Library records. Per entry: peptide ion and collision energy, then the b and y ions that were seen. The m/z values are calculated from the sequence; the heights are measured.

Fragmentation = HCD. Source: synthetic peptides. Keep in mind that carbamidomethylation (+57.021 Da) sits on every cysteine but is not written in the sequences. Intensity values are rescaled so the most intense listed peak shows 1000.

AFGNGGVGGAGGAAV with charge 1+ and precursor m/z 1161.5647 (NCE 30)
#1 559.283 : 1000 (y8)
#2 788.369 : 394 (b10)
#3 603.289 : 287 (b7)
#4 717.331 : 253 (b9)
#5 715.373 : 249 (y10)
#6 658.352 : 234 (y9)
#7 973.449 : 229 (b13)
#8 772.395 : 210 (y11)
#9 502.262 : 197 (y7)
#10 943.459 : 190 (y13)
#11 902.411 : 168 (b12)
#12 374.203 : 158 (y5)

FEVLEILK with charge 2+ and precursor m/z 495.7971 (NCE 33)
#1 714.476 : 1000 (y6)
#2 277.118 : 801 (b2)
#3 615.408 : 418 (y5)
#4 843.519 : 335 (y7)
#5 260.197 : 245 (y2)
#6 502.324 : 204 (y4)
#7 373.281 : 189 (y3)
#8 147.113 : 143 (y1)
#9 376.187 : 86 (b3)
#10 618.313 : 34 (b5)

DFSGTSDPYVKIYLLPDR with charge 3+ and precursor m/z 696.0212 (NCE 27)
#1 912.481 : 1000 (y16(2+))
#2 688.900 : 448 (y11(2+))
#3 868.965 : 417 (y15(2+))
#4 263.103 : 316 (b2)
#5 789.930 : 183 (y13(2+))
#6 776.430 : 173 (y6)
#7 387.199 : 150 (y3)
#8 613.367 : 131 (y5)
#9 840.454 : 129 (y14(2+))
#10 889.514 : 108 (y7)
#11 500.283 : 100 (y4)
#12 1017.609 : 85 (y8)
#13 350.135 : 85 (b3)
#14 175.119 : 79 (y1)
#15 746.414 : 55 (y12(2+))
#16 509.308 : 44 (y8(2+))
#17 1376.794 : 39 (y11)
#18 1116.678 : 27 (y9)
#19 508.204 : 21 (b5)
#20 1069.447 : 16 (b10)
#21 558.842 : 16 (y9(2+))
#22 1310.626 : 14 (b12)
#23 407.156 : 12 (b4)
#24 640.374 : 10 (y10(2+))
#25 1197.542 : 9 (b11)
#26 1279.741 : 8 (y10)
#27 710.263 : 7 (b7)
#28 290.146 : 6 (y2)

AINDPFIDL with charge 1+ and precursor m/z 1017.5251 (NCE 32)
#1 604.334 : 1000 (y5)
#2 658.320 : 790 (b6)
#3 414.198 : 677 (b4)
#4 185.128 : 512 (b2)
#5 771.404 : 345 (b7)
#6 511.251 : 200 (b5)
#7 299.171 : 175 (b3)
#8 360.213 : 163 (y3)
#9 886.430 : 134 (b8)

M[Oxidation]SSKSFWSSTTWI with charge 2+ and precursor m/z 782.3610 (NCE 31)
#1 318.181 : 1000 (y2)
#2 1246.541 : 306 (b11)
#3 870.381 : 245 (b7)
#4 235.075 : 236 (b2)
#5 957.413 : 187 (b8)
#6 479.210 : 167 (b8(2+))
#7 684.302 : 158 (b6)
#8 435.694 : 69 (b7(2+))
#9 522.726 : 67 (b9(2+))
#10 322.107 : 63 (b3)
#11 537.234 : 57 (b5)
#12 419.229 : 56 (y3)
#13 1044.446 : 52 (b9)
#14 132.102 : 27 (y1)

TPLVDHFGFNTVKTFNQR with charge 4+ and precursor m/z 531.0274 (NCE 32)
#1 665.337 : 1000 (y5)
#2 793.432 : 871 (y6)
#3 656.344 : 700 (y11(2+))
#4 641.667 : 655 (y16(3+))
#5 729.878 : 521 (y12(2+))
#6 603.973 : 494 (y15(3+))
#7 674.018 : 382 (y17(3+))
#8 564.289 : 344 (y4)
#9 855.921 : 267 (y14(2+))
#10 532.607 : 230 (y13(3+))
#11 570.950 : 202 (y14(3+))
#12 417.220 : 195 (y3)
#13 397.219 : 187 (y6(2+))
#14 798.408 : 178 (y13(2+))
#15 554.299 : 173 (y9(2+))
#16 199.108 : 171 (b2)
#17 175.119 : 162 (y1)
#18 564.777 : 158 (b10(2+))
#19 892.500 : 137 (y7)
#20 905.455 : 135 (y15(2+))
#21 627.833 : 130 (y10(2+))
#22 526.287 : 96 (b5)
#23 663.346 : 94 (b6)
#24 332.177 : 85 (b6(2+))
#25 446.754 : 82 (y7(2+))
#26 497.277 : 50 (y8(2+))
#27 1014.504 : 42 (b9)
#28 615.301 : 35 (b11(2+))
#29 312.192 : 35 (b3)
#30 993.548 : 34 (y8)
#31 486.921 : 29 (y12(3+))
#32 282.648 : 23 (y4(2+))

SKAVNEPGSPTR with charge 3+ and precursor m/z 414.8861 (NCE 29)
#1 307.666 : 1000 (y6(2+))
#2 614.326 : 682 (y6)
#3 517.273 : 609 (y5)
#4 373.219 : 562 (y3)
#5 629.325 : 238 (b6)
#6 460.251 : 214 (y4)
#7 500.283 : 171 (b5)
#8 175.119 : 134 (y1)
#9 216.134 : 112 (b2)
#10 187.113 : 111 (y3(2+))
#11 386.240 : 86 (b4)
#12 315.166 : 70 (b6(2+))

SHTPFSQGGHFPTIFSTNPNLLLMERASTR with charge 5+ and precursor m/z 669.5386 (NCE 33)
#1 700.888 : 1000 (y12(2+))
#2 225.098 : 419 (b2)
#3 326.146 : 363 (b3)
#4 757.909 : 264 (y13(2+))
#5 652.361 : 242 (y11(2+))
#6 467.594 : 230 (y12(3+))
#7 538.798 : 204 (y9(2+))
#8 595.340 : 200 (y10(2+))
#9 747.860 : 182 (b14(2+))
#10 691.318 : 141 (b13(2+))
#11 851.949 : 140 (y15(2+))
#12 175.119 : 137 (y1)
#13 212.103 : 116 (b4(2+))
#14 925.473 : 116 (y25(3+))
#15 925.483 : 116 (y16(2+))
#16 808.433 : 110 (y14(2+))
#17 482.256 : 107 (y8(2+))
#18 592.268 : 95 (b11(2+))
#19 539.291 : 72 (y14(3+))
#20 821.394 : 66 (b15(2+))
#21 518.733 : 59 (b10(2+))
#22 590.337 : 52 (y5)
#23 425.714 : 51 (y7(2+))
#24 295.672 : 35 (y5(2+))
#25 276.167 : 29 (y2)
#26 434.236 : 26 (y4)

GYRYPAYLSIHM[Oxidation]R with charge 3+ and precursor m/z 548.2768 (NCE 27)
#1 659.329 : 1000 (y5)
#2 871.410 : 857 (b7)
#3 708.346 : 539 (b6)
#4 459.213 : 489 (y3)
#5 436.208 : 384 (b7(2+))
#6 772.413 : 265 (y6)
#7 572.297 : 253 (y4)
#8 330.168 : 246 (y5(2+))
#9 386.710 : 215 (y6(2+))
#10 492.751 : 211 (b8(2+))
#11 175.119 : 167 (y1)
#12 536.267 : 158 (b9(2+))
#13 230.110 : 157 (y3(2+))
#14 984.494 : 157 (b8)
#15 1071.526 : 151 (b9)
#16 354.677 : 138 (b6(2+))
#17 468.242 : 115 (y7(2+))
#18 661.338 : 111 (b11(2+))
#19 322.154 : 109 (y2)
#20 935.477 : 103 (y7)
#21 286.652 : 84 (y4(2+))
#22 540.257 : 83 (b4)
#23 319.158 : 81 (b5(2+))
#24 1184.610 : 59 (b10)
#25 552.287 : 49 (y9(2+))
#26 377.193 : 35 (b3)

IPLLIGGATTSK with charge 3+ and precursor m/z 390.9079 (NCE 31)
#1 147.113 : 1000 (y1)
#2 324.228 : 259 (b3)
#3 211.144 : 206 (b2)
#4 437.312 : 115 (b4)
#5 234.145 : 41 (y2)
#6 335.193 : 30 (y3)
#7 621.320 : 15 (y7)
#8 436.240 : 10 (y4)
#9 564.299 : 7 (y6)

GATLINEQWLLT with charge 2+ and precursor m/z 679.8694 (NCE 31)
#1 233.150 : 1000 (y2)
#2 230.114 : 724 (b3)
#3 343.198 : 633 (b4)
#4 120.066 : 595 (y1)
#5 1013.505 : 454 (b9)
#6 456.282 : 376 (b5)
#7 827.426 : 302 (b8)

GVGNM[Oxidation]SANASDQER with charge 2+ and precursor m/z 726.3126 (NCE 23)
#1 648.268 : 1000 (y12(2+))
#2 819.359 : 505 (y7)
#3 977.428 : 490 (y9)
#4 634.279 : 460 (y5)
#5 705.316 : 365 (y6)
#6 890.396 : 259 (y8)
#7 619.757 : 175 (y11(2+))
#8 475.197 : 172 (b5)
#9 547.247 : 155 (y4)
#10 1124.464 : 152 (y10)
#11 304.162 : 150 (y2)
#12 432.220 : 146 (y3)
#13 633.266 : 122 (b7)
#14 818.346 : 118 (b9)
#15 328.162 : 99 (b4)
#16 747.309 : 96 (b8)
#17 1295.528 : 93 (y12)
#18 175.119 : 80 (y1)
#19 562.229 : 78 (b6)
#20 697.802 : 76 (y13(2+))
#21 562.735 : 65 (y10(2+))
#22 157.097 : 52 (b2)

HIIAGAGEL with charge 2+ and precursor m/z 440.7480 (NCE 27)
#1 132.102 : 1000 (y1)
#2 749.394 : 741 (b8)
#3 620.352 : 666 (b7)
#4 563.330 : 430 (b6)
#5 251.150 : 306 (b2)
#6 492.293 : 274 (b5)
#7 364.234 : 155 (b3)
#8 435.271 : 136 (b4)
#9 282.169 : 89 (b6(2+))